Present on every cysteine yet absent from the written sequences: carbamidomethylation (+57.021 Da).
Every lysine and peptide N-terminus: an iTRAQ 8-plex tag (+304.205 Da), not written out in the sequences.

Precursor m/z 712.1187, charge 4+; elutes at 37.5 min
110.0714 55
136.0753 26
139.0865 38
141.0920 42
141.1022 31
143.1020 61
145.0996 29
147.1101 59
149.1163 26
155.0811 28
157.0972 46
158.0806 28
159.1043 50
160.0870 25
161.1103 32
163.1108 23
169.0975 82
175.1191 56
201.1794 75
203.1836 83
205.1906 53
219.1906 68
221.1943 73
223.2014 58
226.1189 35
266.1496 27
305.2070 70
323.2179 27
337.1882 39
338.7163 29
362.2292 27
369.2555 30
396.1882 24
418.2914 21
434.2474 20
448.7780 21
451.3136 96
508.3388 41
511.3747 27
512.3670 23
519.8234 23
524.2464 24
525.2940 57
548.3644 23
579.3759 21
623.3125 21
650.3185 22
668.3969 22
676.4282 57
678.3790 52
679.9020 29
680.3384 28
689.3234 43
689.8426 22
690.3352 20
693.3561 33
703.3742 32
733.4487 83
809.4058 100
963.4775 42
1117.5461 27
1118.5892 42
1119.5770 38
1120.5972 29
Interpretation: GYP[+15.9949]GNP[+15.9949]GP[+15.9949]AGAAGAP[+15.9949]GPQGAVGPAGK (confidence 25%); GYP[+15.9949]GNPGP[+15.9949]AGAAGAP[+15.9949]GP[+15.9949]QGAVGPAGK (confidence 10%)
Too few site-determining ions to place the modification firmly.
Peak labels, assuming the first: 136.0753 [immonium Y], 226.1189 [GPA internal], 338.7163 [y4^2+], 362.2292 [b1], 396.1882 [P[+15.9949]GPQ internal], 451.3136 [y1], 508.3388 [y2], 524.2464 [P[+15.9949]GPQGA internal], 525.2940 [b2], 579.3759 [y3], 676.4282 [y4], 678.3790 [y12^2+], 733.4487 [y5], 809.4058 [b5]

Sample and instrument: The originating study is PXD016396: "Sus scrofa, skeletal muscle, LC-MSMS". The analysed material came from Sus scrofa domesticus. Conditions of this sample: run type: fraction series; strain: Duroc x Landrace x Large White crossbred; material: longissimus dorsi skeletal muscle; multiplexed diets: control (1.31% lysine), lysine deficiency (0.83% lysine), lysine rescue, pooled reference; fraction: 14. For digestion, trypsin was used. Peptides were fragmented with HCD and the spectra were recorded on Orbitrap Fusion.